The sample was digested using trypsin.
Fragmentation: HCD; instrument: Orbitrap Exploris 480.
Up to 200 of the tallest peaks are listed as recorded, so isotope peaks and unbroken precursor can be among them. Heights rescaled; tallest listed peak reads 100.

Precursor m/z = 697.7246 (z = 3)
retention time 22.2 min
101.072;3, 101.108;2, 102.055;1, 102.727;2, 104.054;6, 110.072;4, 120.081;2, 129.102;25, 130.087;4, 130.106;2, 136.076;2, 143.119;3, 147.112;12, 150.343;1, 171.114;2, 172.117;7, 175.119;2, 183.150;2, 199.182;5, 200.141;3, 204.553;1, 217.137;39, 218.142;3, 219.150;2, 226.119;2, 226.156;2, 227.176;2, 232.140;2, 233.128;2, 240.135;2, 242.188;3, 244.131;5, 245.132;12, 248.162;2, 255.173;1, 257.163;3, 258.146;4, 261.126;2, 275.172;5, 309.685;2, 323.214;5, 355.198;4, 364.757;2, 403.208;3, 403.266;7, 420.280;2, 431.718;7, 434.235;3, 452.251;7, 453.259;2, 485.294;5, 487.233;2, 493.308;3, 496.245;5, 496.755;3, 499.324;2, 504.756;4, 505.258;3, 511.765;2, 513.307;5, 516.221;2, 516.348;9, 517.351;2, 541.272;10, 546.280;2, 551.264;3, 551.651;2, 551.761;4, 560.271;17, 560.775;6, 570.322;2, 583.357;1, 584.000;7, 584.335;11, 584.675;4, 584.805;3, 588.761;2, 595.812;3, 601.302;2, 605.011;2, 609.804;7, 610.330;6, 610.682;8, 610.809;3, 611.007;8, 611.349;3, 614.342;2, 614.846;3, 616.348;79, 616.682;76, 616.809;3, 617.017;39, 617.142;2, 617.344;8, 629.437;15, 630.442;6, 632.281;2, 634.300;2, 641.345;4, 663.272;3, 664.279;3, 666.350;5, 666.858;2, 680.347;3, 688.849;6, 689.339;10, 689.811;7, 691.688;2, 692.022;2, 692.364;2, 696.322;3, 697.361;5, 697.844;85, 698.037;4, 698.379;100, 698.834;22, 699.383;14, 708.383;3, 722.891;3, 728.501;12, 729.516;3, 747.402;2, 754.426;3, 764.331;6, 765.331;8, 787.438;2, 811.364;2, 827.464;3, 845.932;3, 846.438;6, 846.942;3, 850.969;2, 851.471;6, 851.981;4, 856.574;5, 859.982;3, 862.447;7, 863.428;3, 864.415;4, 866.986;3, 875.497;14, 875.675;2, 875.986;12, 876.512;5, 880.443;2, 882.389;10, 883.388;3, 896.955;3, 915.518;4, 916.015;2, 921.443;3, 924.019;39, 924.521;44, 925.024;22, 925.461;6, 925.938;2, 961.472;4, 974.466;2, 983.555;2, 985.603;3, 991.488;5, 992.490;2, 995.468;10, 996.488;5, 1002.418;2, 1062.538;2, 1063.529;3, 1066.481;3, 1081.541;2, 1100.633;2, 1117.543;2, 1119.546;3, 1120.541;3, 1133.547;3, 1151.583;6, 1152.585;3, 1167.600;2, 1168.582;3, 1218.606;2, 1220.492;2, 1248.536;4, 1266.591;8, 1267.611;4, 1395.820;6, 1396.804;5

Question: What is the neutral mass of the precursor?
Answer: Neutral mass: 2090.152 Da; formula: (m/z − 1.00728) × 3.

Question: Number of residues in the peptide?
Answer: The peptide is 18 residues long.

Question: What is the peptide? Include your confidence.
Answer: MLPPKEPPTDEQVILKQK (0.99)

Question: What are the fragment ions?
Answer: 101.07 is immonium Q, 101.11 is immonium K, 102.06 is immonium E, 104.05 is immonium M, 129.10 is y1-H2O, 130.09 is y1-NH3, 130.11 is y1-H2O isotope, 147.11 is y1, 217.14 is a2, 218.14 is a2 isotope, 245.13 is b2, 257.16 is y2-H2O, 258.15 is y2-NH3, 275.17 is y2, 355.20 is internal-PKE, 364.76 is y6^2, 403.27 is y3, 452.25 is internal-PPKE, 493.31 is y8^2, 499.32 is y4-NH3, 516.35 is y4, 517.35 is y4 isotope, 584.00 is y15^3, 584.34 is y15^3 isotope, 584.68 is y15^3 2nd isotope, 616.35 is y16^3, 616.68 is y16^3 isotope, 617.02 is y16^3 2nd isotope, 629.44 is y5, 630.44 is y5 isotope, 728.50 is y6, 856.57 is y7, 866.99 is y15-NH3^2, 875.50 is y15^2, 915.52 is y16-NH3^2, 916.02 is y16-NH3^2 isotope, 924.02 is y16^2, 924.52 is y16^2 isotope, 925.02 is y16^2 2nd isotope, 985.60 is y8, 1100.63 is y9